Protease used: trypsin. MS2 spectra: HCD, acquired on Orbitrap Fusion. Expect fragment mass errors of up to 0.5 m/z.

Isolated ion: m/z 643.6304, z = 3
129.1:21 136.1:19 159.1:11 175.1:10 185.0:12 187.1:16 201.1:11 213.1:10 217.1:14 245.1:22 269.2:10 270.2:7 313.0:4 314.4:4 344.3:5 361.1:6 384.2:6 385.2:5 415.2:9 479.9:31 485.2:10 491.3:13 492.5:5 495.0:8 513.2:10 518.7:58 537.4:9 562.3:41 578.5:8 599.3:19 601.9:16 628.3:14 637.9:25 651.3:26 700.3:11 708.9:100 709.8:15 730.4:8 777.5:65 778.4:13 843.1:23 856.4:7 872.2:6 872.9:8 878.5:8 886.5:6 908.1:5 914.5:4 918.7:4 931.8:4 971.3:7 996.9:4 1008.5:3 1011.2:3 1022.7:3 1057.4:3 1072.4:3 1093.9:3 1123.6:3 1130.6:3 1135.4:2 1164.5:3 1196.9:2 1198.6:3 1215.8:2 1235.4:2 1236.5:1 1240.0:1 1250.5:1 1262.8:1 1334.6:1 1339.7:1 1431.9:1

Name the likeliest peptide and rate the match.
DEMHDVEDELAQRVSR [99%]

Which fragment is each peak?
708.9 -> y12 2+, 777.5 -> y13 2+, 518.7 -> y13 3+, 562.3 -> y14 3+, 479.9 -> y8 2+, 651.3 -> y11 2+, 637.9 -> precursor-H2O 3+, 843.1 -> y14 2+, 245.1 -> b2, 601.9 -> y10 2+, 628.3 -> b5, 217.1 -> a2, 175.1 -> y1, 513.2 -> b4, 485.2 -> a4, 537.4 -> y9 2+, 415.2 -> y7 2+, 856.4 -> b7, 971.3 -> b8, 361.1 -> y3, 344.3 -> y3-NH3

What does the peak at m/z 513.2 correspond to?
The signal at m/z 513.2 corresponds to b4, namely the first 4 residues (DEMH), charge 1+.

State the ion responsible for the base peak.
The signal at m/z 708.9 is annotated y12 2+: the last 12 residues (DVEDELAQRVSR), charge 2+.

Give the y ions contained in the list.
y1, y3, y7, y8, y9, y10, y11, y12, y13 and y14.

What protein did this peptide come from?
Gamma-adducin (Add3, Q9QYB5), residues 633 to 648.